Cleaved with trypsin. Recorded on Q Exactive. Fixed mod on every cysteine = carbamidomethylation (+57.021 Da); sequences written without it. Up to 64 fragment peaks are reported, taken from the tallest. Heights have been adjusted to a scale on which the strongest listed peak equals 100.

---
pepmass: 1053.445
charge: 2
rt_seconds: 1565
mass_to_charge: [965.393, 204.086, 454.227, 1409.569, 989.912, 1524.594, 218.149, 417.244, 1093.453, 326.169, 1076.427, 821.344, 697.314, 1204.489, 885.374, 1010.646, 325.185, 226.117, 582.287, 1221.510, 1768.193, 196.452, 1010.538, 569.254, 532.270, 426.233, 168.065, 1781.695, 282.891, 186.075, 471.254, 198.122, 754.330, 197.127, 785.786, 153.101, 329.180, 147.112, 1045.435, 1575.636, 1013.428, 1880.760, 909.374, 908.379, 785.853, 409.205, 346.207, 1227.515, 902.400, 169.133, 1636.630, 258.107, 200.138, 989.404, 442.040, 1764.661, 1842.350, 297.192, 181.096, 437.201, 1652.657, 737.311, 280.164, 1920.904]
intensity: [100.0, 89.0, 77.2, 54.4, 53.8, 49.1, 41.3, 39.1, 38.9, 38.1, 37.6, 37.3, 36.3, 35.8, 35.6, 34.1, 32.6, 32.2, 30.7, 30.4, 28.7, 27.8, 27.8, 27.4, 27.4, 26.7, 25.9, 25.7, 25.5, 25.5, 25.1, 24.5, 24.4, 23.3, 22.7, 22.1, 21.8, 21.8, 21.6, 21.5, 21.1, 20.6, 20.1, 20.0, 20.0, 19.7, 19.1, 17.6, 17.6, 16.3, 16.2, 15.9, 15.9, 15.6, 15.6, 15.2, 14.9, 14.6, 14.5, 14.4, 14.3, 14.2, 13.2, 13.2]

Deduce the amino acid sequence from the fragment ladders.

Converting the precursor at m/z 1053.445 (2+) to neutral mass gives 2104.875 Da.

For the y series, read from the C-terminus and start from water plus a proton (19.018):
y1 147.112: +128.094 = K
y2 218.149: +71.037 = A
y3 346.207: +128.058 = Q
y4 417.244: +71.037 = A
y5 532.270: +115.026 = D
y7 821.344: +289.074 = maybe C(+57.02) + E; order not shown
y8 908.379: +87.035 = S
y9 965.393: +57.014 = G
y10 1093.453: +128.060 = Q
y11 1221.510: +128.057 = Q
y13 1409.569: +188.059 = maybe G + M; order not shown
y14 1524.594: +115.025 = D
y15 1652.657: +128.063 = Q
y16 1781.695: +129.038 = E
y17 1880.760: +99.065 = V
Delta (MH+ - last y): 225.12 = maybe P + Q; order not shown

b series from the N-terminal end, starting value H+ (1.007):
b? 226.117: +225.110 = maybe P + Q; order not shown
b? 325.185: +99.068 = V
b? 454.227: +129.042 = E
b? 582.287: +128.060 = Q
b? 697.314: +115.027 = D
b? 754.330: +57.016 = G
b? 885.374: +131.044 = M
b? 1013.428: +128.054 = Q

Putting the steps together: [225.110 Da]VEQDGMQQGS[289.074 Da]DAQAK. This is not a full sequence.

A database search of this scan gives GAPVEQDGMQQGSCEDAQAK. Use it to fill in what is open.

225.110 Da is GAP, whose residues add up to 225.111.
289.074 Da is C[+57.0215]E, whose residues add up to 289.073.
The whole peptide comes to 2104.879 Da, against 2104.875 measured.

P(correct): 0.99
Fragment ions: y1 at 147.11, int PV-28 at 169.13, int PV at 197.13, a3 at 198.12, y2-18 at 200.14, y2 at 218.15, b3 at 226.12, int EQ at 258.11, a4 at 297.19, b4 at 325.19, int PVE at 326.17, y3-17 at 329.18, y3 at 346.21, y4 at 417.24, a5 at 426.23, b5 at 454.23, y5 at 532.27, int PVEQD at 569.25, b6 at 582.29, b7 at 697.31, b8-17 at 737.31, b8 at 754.33, y7 at 821.34, b9 at 885.37, y8 at 908.38, y9 at 965.39, y18^2+ at 989.40, b10 at 1013.43, y10-17 at 1076.43, y10 at 1093.45, y11-17 at 1204.49, y11 at 1221.51, y13 at 1409.57, y14 at 1524.59, y15 at 1652.66, y16-17 at 1764.66, y16 at 1781.70, y17 at 1880.76